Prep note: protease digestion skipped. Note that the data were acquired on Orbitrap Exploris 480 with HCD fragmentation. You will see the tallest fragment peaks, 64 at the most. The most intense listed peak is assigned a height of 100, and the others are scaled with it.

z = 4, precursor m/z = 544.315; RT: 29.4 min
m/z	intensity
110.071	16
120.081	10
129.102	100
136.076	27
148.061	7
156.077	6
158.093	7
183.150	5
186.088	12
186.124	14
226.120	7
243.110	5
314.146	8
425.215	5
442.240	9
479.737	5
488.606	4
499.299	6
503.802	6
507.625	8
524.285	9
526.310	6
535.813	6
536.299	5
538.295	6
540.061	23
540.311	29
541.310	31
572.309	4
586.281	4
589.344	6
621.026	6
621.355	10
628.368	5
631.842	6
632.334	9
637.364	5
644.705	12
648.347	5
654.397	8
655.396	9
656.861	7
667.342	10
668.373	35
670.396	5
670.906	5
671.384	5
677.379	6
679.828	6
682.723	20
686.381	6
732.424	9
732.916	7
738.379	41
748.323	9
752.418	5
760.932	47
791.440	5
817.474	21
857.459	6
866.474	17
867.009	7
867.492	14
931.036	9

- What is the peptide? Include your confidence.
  {"KNAGAVIGKGGKNIKALRTDY": "almost certain, 99%"}

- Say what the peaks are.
  760.932 [y14 2+], 738.379 [y6], 668.373 [y12 2+], 541.310 [b6], 540.311 [prec-NH3 4+ isotope], 136.076 [imm(Y)], 540.061 [prec-NH3 4+], 817.474 [y15 2+], 682.723 [y20 3+], 866.474 [y7], 186.124 [internal GK], 644.705 [y19 3+], 186.088 [internal NA], 667.342 [y5], 931.036 [y18 2+], 442.240 [b5], 732.424 [y13 2+], 524.285 [b6-NH3], 507.625 [y14 3+], 654.397 [b7], 314.146 [internal NAGA], 226.120 [b2-NH3], 158.093 [internal NA-CO], 867.009 [y16 2+], 621.026 [y18 3+], 538.295 [y9-H2O 2+], 589.344 [b13-H2O 2+], 637.364 [b7-NH3], 752.418 [y14-NH3 2+], 243.110 [internal NAG], 425.215 [b5-NH3]

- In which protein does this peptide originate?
  Heterogeneous nuclear ribonucleoprotein K (HNRNPK, P61978, Homo sapiens), residues 52 to 72.